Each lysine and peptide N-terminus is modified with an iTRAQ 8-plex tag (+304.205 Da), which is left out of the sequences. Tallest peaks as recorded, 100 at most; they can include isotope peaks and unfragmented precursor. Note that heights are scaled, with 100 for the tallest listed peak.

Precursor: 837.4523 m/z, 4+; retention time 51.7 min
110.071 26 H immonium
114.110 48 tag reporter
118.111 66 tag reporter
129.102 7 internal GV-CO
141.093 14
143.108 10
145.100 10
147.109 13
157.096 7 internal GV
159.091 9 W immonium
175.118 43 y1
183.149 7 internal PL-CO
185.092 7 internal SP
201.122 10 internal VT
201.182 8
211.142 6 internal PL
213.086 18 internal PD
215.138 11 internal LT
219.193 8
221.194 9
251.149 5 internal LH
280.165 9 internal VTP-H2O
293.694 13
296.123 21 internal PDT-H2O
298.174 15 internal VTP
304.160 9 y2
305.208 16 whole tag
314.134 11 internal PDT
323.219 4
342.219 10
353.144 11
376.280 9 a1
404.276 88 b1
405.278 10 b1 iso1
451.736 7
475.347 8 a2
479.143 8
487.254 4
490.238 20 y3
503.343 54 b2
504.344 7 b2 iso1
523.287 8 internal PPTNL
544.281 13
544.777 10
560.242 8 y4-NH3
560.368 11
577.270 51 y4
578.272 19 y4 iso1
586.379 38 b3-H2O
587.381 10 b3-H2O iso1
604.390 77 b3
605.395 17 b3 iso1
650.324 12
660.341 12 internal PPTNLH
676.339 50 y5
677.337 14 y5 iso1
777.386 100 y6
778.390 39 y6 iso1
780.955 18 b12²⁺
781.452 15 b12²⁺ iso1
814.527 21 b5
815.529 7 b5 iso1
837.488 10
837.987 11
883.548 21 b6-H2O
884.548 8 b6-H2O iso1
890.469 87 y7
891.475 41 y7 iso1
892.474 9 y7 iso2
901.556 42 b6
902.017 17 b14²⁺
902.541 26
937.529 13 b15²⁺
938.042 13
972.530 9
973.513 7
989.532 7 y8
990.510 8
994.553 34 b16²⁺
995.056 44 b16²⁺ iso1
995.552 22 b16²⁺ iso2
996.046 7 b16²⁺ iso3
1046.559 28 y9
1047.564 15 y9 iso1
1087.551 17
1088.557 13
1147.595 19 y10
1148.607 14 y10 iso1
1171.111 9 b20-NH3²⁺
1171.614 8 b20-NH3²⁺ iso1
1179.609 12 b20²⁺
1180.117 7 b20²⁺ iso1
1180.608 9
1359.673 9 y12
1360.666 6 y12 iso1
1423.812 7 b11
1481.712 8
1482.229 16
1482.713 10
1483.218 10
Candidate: VVTPLSPPTNLHLEANPDTGVLTVSWER (confident)
Modified residues: only the fixed ones
Calculated mass: 3345.7876 Da
Mass error: -2.2 ppm
Intensity explained: 82%
Backbone bonds with an ion: 20 of 27
Measured neutral mass: 3345.780 Da
Order taken from the database: P4-L5, P7-L11, L13-E14, P17-D18

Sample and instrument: The study asks how obesity changes the protein cargo of circulating small extracellular vesicles (sEVs) and how this affects breast cancer. Plasma sEVs from C57BL/6 mice fed a high fat diet or a matched control diet (4 female and 4 male each) were profiled by iTRAQ 8-plex quantitative proteomics, with all groups pooled into one labelled mixture. Peptides were produced with trypsin as the protease. The experiment used Q Exactive as its mass spectrometer.